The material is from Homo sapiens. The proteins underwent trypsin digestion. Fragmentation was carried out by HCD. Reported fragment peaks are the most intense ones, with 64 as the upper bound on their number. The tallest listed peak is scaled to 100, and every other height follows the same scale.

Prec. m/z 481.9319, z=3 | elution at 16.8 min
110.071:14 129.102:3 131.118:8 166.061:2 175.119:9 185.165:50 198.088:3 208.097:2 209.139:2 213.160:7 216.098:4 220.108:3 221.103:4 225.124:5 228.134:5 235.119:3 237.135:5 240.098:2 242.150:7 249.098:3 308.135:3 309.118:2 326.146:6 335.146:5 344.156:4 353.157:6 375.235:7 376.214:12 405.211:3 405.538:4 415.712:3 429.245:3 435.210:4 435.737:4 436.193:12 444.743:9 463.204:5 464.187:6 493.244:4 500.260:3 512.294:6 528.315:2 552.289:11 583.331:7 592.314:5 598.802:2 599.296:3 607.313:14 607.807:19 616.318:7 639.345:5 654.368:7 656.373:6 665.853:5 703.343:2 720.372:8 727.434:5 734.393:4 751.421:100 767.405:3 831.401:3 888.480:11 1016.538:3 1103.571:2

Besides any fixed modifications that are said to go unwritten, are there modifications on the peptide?
No, nothing to report.

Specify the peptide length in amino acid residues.
The peptide is 13 residues long.

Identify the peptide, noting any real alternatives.
1) LVQSQHPAAHTVR [0.99]

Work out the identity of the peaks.
110.071: immonium H | 175.119: y1 | 185.165: a2 | 198.088: int. QS-H2O | 213.160: b2 | 216.098: int. QS | 228.134: int. VQ | 235.119: int. HP | 326.146: int. QSQ-H2O | 335.146: int. SQH-H2O | 344.156: int. QSQ | 353.157: int. SQH | 375.235: y3 | 376.214: y7++ | 435.737: y8-H2O++ | 444.743: y8++ | 500.260: y9-NH3++ | 512.294: y4 | 552.289: y10++ | 583.331: y5 | 607.313: y11-H2O++ | 607.807: y11-NH3++ | 616.318: y11++ | 654.368: y6 | 665.853: y12++ | 734.393: y7-NH3 | 751.421: y7 | 888.480: y8 | 1016.538: y9 | 1103.571: y10

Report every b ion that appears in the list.
b2.